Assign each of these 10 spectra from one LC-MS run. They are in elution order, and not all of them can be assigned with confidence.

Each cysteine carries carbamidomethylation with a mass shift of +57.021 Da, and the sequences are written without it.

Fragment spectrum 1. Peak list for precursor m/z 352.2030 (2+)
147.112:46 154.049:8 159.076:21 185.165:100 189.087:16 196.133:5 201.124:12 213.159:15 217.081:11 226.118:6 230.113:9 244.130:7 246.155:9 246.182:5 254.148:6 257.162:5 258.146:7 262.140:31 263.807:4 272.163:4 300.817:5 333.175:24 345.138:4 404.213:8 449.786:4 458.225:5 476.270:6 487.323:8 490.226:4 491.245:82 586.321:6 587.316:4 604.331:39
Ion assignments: 147.11 = y(1), 159.08 = int(SA), 185.17 = a(2), 201.12 = int(LS), 213.16 = b(2), 230.11 = int(SAA), 244.13 = y(2)-H2O, 262.14 = y(2), 333.18 = y(3), 345.14 = int(SAAD), 404.21 = y(4), 491.25 = y(5), 586.32 = y(6)-H2O, 604.33 = y(6)
Candidates:
1. VLSAADK	95%
Formula: C30H54N8O11; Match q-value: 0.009; Observed mass: 702.391 Da

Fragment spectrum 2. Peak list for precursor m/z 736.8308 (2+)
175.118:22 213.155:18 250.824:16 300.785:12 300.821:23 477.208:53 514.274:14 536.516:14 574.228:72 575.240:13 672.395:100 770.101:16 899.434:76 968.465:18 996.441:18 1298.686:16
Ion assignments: 175.12 = y(1), 514.27 = y(5), 574.23 = b(4), 899.43 = y(9), 996.44 = y(10)-H2O
Candidates:
1. (ac)-MERDGEQAGQGPR	75%
2. something else	25%
Observed mass: 1471.647 Da

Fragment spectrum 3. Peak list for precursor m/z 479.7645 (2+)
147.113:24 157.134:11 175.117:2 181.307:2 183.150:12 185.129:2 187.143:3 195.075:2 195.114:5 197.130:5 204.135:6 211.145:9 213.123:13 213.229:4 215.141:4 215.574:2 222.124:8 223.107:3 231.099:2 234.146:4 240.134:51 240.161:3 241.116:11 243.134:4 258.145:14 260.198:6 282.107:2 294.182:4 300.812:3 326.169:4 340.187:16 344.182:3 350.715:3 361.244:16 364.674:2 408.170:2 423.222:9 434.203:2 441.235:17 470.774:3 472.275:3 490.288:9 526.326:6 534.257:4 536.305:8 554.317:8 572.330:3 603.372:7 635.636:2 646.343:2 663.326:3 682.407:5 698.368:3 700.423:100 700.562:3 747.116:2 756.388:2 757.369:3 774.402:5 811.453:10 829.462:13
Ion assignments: 147.11 = y(1), 350.72 = y(6)++, 361.24 = y(3), 441.24 = int(PNKT), 554.32 = int(PNKTL), 603.37 = y(5), 682.41 = y(6)-H2O, 700.42 = y(6), 811.45 = y(7)-H2O, 829.46 = y(7)
Candidates:
1. EEPNKTLK	90%
Formula: C41H71N11O15; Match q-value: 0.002; From protein: G protein-coupled receptor associated sorting protein 2 (Gprasp2, D4A542); Taxon: Rattus norvegicus; Observed mass: 957.514 Da

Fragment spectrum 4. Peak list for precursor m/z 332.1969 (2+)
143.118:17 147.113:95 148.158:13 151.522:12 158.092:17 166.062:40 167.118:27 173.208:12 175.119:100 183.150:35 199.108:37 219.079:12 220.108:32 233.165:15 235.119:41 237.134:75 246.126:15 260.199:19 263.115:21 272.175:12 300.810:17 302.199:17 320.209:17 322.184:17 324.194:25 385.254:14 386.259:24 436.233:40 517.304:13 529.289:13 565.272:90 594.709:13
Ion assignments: nothing assigned
Candidates: no confident match
Observed mass: 662.379 Da

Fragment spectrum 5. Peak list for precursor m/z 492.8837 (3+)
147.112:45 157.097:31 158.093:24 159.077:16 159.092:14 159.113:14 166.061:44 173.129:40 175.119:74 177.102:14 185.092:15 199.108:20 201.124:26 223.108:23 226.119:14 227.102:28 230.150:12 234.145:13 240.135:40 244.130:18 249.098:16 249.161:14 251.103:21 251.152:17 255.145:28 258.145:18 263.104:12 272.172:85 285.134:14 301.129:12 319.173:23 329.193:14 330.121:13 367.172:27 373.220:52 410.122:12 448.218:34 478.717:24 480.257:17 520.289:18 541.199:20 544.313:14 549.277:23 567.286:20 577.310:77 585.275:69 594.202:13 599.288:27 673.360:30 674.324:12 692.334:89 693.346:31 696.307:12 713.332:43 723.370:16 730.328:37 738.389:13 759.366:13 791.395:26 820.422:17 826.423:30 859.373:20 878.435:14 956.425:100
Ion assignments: nothing assigned
Candidates: no confident match
Observed mass: 1475.629 Da
Part of the spectrum fits: TQHLSVETSYLQHESGR (4+), giving 175.12 = y(1), 319.17 = y(3), 367.17 = b(3), 448.22 = y(4), 480.26 = b(4), 567.29 = b(5), 585.28 = y(5), 713.33 = y(6)

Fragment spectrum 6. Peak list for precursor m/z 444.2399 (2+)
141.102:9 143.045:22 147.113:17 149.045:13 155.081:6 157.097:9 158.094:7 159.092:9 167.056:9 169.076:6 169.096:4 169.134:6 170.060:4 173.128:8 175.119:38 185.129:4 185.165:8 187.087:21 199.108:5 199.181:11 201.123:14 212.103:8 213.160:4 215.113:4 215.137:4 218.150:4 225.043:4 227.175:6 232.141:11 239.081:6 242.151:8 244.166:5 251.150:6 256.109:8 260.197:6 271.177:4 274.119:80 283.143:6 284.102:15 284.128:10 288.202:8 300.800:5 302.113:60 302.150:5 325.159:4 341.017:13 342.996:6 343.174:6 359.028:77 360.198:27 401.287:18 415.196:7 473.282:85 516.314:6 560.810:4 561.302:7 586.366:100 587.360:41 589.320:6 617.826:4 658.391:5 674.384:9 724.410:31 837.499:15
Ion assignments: 158.09 = y(1)-NH3, 159.09 = Imm-W, 175.12 = y(1), 199.18 = int(IL-CO), 215.11 = y(2)-NH3, 227.18 = int(IL), 232.14 = y(2), 242.15 = int(LQ), 274.12 = a(2), 284.10 = b(2)-H2O, 302.11 = b(2), 343.17 = y(3)-NH3, 360.20 = y(3), 415.20 = b(3), 473.28 = y(4), 586.37 = y(5)
Candidates:
1. DWILQGR	80%
2. something else	20%
Observed mass: 886.465 Da

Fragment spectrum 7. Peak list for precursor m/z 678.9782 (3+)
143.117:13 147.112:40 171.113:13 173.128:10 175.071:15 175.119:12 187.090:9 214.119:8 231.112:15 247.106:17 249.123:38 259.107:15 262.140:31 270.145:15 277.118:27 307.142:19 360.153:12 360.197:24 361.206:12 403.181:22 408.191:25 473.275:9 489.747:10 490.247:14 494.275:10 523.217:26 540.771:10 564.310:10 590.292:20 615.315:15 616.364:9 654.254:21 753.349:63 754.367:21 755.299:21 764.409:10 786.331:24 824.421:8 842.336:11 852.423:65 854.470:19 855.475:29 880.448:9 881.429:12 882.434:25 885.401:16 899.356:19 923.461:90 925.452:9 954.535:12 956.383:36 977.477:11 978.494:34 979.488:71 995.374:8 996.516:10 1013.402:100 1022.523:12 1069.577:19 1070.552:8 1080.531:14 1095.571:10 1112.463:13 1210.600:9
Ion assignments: 143.12 = int(VA-CO), 147.11 = y(1), 171.11 = int(VA), 214.12 = int(VGG), 307.14 = y(2), 408.19 = y(3), 523.22 = y(4), 590.29 = b(6), 654.25 = y(5), 753.35 = b(7), 755.30 = y(6), 842.34 = y(7), 852.42 = b(8), 899.36 = y(8), 923.46 = b(9), 956.38 = y(9), 1013.40 = y(10), 1022.52 = b(10), 1112.46 = y(11)
Candidates:
1. KGAFDAYVAVGGGSTMDTCK	99%
Formula: C86H135N23O30S2; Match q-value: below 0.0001; From protein: Hydroxyacid-oxoacid transhydrogenase, mitochondrial (Adhfe1, Q4QQW3); Taxon: Rattus norvegicus; Observed mass: 2033.913 Da

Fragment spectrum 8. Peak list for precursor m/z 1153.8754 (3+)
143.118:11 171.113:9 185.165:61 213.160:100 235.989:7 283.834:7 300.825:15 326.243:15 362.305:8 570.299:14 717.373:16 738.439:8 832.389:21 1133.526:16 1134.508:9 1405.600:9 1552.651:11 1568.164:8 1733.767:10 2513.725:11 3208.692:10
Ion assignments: 143.12 = int(GI-CO), 171.11 = int(GI), 185.17 = a(2), 213.16 = b(2), 326.24 = b(3), 570.30 = y(5), 717.37 = y(6), 832.39 = y(7), 1133.53 = y(10), 1405.60 = y(24)++, 1552.65 = y(14)
Candidates:
1. LVLPGGIDTHTHM(ox)QFPFM(ox)GSQSVDDFHQGTK	90%
Formula: C152H227N41O48S2; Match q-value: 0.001; From protein: Dihydropyrimidinase (Dpys, Q63150); Taxon: Rattus norvegicus; Observed mass: 3458.604 Da

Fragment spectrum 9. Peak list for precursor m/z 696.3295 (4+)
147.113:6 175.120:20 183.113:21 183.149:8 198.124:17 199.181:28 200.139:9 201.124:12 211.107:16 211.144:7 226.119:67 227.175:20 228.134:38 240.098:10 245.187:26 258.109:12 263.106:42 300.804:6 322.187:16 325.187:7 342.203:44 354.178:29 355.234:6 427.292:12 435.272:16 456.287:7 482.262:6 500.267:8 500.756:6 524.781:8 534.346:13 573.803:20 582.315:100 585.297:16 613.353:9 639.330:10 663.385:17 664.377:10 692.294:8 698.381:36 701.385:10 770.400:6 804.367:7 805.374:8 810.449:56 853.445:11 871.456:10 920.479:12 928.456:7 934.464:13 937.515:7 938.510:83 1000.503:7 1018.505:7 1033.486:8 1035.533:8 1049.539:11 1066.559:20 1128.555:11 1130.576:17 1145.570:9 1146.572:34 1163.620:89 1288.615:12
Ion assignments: nothing assigned
Candidates: unknown
Observed mass: 2781.289 Da

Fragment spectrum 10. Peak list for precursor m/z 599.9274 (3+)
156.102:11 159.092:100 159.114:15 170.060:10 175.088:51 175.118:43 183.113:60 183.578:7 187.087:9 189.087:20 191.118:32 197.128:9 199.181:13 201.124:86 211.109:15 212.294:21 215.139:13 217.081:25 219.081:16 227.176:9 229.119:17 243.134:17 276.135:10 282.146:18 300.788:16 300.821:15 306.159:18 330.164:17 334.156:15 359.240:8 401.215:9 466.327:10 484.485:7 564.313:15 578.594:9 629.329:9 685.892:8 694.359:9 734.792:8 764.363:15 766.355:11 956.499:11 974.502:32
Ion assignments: nothing assigned
Candidates: unknown
Observed mass: 1796.760 Da

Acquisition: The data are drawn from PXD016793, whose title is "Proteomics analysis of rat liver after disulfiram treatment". Sample species: Rattus norvegicus. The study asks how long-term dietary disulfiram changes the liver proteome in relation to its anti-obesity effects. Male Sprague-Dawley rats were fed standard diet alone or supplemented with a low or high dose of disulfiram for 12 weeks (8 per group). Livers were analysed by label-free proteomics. Experimental condition: strain: Sprague-Dawley; material: liver; treatment: none (standard diet alone); dose: 0 mg/kg body weight; medium: standard diet; time: 12 weeks. Enzymatic digestion was performed using trypsin. Mass spectrometer: Q Exactive. Fragmentation method: HCD.